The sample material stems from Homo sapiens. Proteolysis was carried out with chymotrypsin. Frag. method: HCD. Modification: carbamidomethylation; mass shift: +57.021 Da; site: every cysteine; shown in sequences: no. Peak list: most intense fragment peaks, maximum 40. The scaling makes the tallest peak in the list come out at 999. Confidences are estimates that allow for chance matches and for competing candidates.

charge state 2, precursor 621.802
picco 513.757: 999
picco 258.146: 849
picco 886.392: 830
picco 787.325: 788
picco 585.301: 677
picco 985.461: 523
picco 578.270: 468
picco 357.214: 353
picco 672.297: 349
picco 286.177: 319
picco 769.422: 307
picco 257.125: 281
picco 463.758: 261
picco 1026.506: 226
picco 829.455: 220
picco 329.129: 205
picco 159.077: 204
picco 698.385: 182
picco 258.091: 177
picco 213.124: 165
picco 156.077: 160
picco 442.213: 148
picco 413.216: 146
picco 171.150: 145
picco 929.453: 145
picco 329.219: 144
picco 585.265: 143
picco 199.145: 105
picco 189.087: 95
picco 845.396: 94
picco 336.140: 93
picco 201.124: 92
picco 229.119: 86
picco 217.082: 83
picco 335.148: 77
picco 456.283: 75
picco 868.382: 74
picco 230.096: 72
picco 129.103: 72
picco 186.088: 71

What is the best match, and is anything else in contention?
- TGVVVDSGDGVTH: 0.99

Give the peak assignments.
156.077 y1, 257.125 y2, 413.216 y4, 585.265 y6, 672.297 y7, 787.325 y8, 886.392 y9, 985.461 y10, 159.077 b2, 258.146 b3, 357.214 b4, 456.283 b5, 868.382 y9-H2O, 329.219 a4, 171.150 int(VV-CO), 199.145 int(VV), 201.124 int(VT)

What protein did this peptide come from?
Actin-related protein 2 (ACTR2, P61160), residues 153 to 165.

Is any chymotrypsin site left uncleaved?
Zero missed sites.

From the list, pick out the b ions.
b2, b3, b4 and b5.

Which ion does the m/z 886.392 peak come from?
The ion observed at m/z 886.392 is y9. It represents the last 9 residues (VDSGDGVTH), charge 1+.